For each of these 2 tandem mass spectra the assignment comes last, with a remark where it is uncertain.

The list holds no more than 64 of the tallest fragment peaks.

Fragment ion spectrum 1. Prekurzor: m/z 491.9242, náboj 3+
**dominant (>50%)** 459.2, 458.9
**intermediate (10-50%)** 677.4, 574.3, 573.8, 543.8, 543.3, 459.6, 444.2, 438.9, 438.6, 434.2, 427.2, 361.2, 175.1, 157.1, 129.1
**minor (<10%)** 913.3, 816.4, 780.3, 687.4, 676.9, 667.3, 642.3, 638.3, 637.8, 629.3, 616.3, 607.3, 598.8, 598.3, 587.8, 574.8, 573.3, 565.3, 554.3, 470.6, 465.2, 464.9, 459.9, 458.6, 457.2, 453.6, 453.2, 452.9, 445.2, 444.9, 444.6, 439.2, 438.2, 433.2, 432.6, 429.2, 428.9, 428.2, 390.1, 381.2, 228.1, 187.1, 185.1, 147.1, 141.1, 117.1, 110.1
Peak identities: y1 (147.1) | b3(2+) (157.1) | b11(2+) (574.3) | y1-H2O (129.1) | y6-H3PO4 (616.3) | parent-H3PO4(3+) (458.9)
Matches:
1. KLAAKFTSIDAT[Phospho]K (0.35)
2. KLAAKFT[Phospho]SIDATK (0.25)
3. KLAAKFTS[Phospho]IDATK (0.20)

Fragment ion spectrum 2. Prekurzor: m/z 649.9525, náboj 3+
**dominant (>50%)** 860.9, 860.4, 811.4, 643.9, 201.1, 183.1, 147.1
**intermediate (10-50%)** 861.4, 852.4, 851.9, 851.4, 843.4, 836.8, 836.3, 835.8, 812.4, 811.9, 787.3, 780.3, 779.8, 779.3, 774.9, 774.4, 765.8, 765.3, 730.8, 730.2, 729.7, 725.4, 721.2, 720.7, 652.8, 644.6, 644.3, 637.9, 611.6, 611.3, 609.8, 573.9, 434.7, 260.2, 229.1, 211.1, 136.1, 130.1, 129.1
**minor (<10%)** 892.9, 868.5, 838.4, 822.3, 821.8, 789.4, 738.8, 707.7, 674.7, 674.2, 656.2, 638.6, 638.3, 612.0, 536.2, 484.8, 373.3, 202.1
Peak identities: y1 (147.1) | y3(2+) (260.2) | y10(2+) (656.2) | y11(2+) (729.7) | y13(2+) (860.4) | b2 (229.1) | b7 (851.4) | y1-H2O (129.1) | y7-H3PO4 (843.4) | y13-H3PO4(2+) (811.4) | b2-H2O (211.1) | a2 (201.1) | parent-H2O(3+) (643.9)
Matches:
1. LDFNFVN[Deamidated]RGVVS[Phospho]Y[Phospho]Q[Deamidated]K (0.30)
2. LDFNFVNRGVVS[Phospho]Y[Phospho]Q[Deamidated]K via the M+1 peak (0.25)
3. LDFN[Deamidated]FVNRGVVS[Phospho]Y[Phospho]Q[Deamidated]K (0.20)
4. LDFNFVN[Deamidated]RGVVS[Phospho]Y[Phospho]QK via the M+1 peak (0.10)

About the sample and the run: Synthetic phosphopeptide library pools acquired with HCD fragmentation and Orbitrap detection on an Orbitrap Fusion; searched with TPP, MaxQuant, Mascot/ptmRS and PEAKS with decoy amino acid phosphorylation. The sample: run type: standard; material: synthetic phosphopeptide library; library pool: 2. Low-resolution MS/MS; allow 0.5 m/z on fragment masses. These are synthetic peptides, not a digest.